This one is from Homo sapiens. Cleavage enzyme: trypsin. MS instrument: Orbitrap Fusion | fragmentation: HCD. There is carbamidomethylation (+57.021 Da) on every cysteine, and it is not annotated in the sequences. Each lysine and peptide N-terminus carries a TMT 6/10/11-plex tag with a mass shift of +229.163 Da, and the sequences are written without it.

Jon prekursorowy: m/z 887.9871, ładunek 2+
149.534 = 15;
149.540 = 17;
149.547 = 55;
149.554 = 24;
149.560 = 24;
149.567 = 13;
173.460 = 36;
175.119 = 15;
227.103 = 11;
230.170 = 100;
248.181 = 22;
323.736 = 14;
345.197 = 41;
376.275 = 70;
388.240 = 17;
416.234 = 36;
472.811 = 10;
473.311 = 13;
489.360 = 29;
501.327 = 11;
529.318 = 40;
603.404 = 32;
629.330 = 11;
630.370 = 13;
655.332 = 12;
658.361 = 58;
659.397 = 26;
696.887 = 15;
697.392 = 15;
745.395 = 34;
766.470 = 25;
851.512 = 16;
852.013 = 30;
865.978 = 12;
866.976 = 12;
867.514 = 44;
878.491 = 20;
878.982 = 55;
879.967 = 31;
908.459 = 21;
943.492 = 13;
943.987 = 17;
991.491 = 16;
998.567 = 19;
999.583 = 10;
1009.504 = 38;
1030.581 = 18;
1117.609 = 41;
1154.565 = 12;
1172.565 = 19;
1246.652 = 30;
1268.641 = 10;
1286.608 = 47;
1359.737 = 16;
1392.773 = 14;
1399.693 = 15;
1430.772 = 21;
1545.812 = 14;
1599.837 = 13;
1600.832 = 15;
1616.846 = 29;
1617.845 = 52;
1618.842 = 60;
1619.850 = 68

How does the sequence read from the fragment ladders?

The precursor m/z of 887.9871 at charge 2+ translates to a neutral mass of 1773.960 Da.

y series | from C-terminus | start H2O + H+ (19.018):
y1 376.275: +357.257 = K(+229.16)
y2 489.360: +113.085 = L/I
y3 603.404: +114.044 = N
y4 766.470: +163.066 = Y
y5 867.514: +101.044 = T
y6 1030.581: +163.067 = Y
y7 1117.609: +87.028 = S
y8 1246.652: +129.043 = E
y9 1359.737: +113.085 = L/I
y10 1430.772: +71.035 = A
From the last y ion up to MH+: 344.19 = a mass that would fit D, after taking off the terminal +229.16

b ladder from the N-terminus, baseline proton = 1.007:
b1 345.197: +344.190 = a mass that would fit D, after taking off the terminal +229.16
b2 416.234: +71.037 = A
b3 529.318: +113.084 = L/I
b4 658.361: +129.043 = E
b5 745.395: +87.034 = S
b6 908.459: +163.064 = Y
b7 1009.504: +101.045 = T
b8 1172.565: +163.061 = Y
b9 1286.608: +114.043 = N
b10 1399.693: +113.085 = L/I
Final b -> MH+ less water: 357.26 = K(+229.16)

So far the sequence reads {344.190}ALESYTYNLK, with masses in place of the unread parts. L = Leu or Ile.

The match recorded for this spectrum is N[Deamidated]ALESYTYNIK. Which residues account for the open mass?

344.190 = [TMT6plex]-N[Deamidated] (calculated 344.190)
The peptide's calculated mass is 1773.955 Da.

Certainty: very strong
Identified fragments:
230.17 → intact tag
345.20 → b1
376.28 → y1
388.24 → a2
416.23 → b2
489.36 → y2
501.33 → a3
529.32 → b3
603.40 → y3
630.37 → a4
658.36 → b4
745.40 → b5
766.47 → y4
867.51 → y5
878.98 → parent-H2O^2
908.46 → b6
991.49 → b7-H2O
1009.50 → b7
1030.58 → y6
1117.61 → y7
1154.57 → b8-H2O
1172.57 → b8
1246.65 → y8
1286.61 → b9
1359.74 → y9
1399.69 → b10
1430.77 → y10